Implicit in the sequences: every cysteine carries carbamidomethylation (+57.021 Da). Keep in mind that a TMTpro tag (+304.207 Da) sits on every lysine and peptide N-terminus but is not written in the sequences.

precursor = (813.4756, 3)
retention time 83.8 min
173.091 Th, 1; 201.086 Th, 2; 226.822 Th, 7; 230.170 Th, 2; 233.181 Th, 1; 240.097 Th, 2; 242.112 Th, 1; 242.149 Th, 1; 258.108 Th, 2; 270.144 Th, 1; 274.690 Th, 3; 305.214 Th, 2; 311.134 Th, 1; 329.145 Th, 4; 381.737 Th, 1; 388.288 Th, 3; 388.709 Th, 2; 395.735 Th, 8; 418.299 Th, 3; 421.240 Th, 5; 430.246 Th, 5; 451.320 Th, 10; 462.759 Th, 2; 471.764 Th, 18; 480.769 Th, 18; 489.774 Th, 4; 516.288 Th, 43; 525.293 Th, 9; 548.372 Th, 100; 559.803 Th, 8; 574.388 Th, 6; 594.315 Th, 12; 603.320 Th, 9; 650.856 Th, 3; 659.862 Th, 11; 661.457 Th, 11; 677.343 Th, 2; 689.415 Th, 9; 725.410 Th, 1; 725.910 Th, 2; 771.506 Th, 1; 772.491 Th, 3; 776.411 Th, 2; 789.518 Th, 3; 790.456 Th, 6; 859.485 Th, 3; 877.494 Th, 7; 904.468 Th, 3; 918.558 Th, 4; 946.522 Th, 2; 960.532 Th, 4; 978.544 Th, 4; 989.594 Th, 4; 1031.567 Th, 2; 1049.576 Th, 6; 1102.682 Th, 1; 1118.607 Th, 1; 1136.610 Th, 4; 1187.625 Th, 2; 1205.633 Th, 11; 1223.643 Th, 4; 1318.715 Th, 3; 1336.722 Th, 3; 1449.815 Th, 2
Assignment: LGVDTSTASSLLAEQLPK (prob. 90%)
PTMs: only the fixed ones
Molecular formula: C95[13C]14H186N22[15N]4O35
Calculated monoisotopic mass: 2437.3925 Da
Mass error: +5.1 ppm
Cleavages seen: 16 of 17
Neutral mass: 2437.405 Da
Ions assigned: y2 548.372 | y3 661.457 | b10-H2O 1205.633 | y1 451.320 | b4 689.415 | b6 877.494 | b5 790.456 | b3 574.388 | b8 1049.576 | internal AEQ 329.145 | b7 978.544 | b7-H2O 960.532 | y5 918.558 | y6 989.594 | b10 1223.643 | b9 1136.610 | b6-H2O 859.485 | b1 418.299 | b11-H2O 1318.715 | y2++ 274.690 | b11 1336.722 | y4 789.518 | y4-NH3 772.491 | intact tag 305.214 | b8-H2O 1031.567 | b12 1449.815 | internal EQ 258.108 | internal EQ-H2O 240.097 | internal AE 201.086 | internal AEQ-H2O 311.134 | b9-H2O 1118.607 | internal QL 242.149 | internal TA 173.091 | y4-H2O 771.506 | y7 1102.682

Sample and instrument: Enzyme used for proteolysis: trypsin. Data acquired on Orbitrap Fusion Lumos.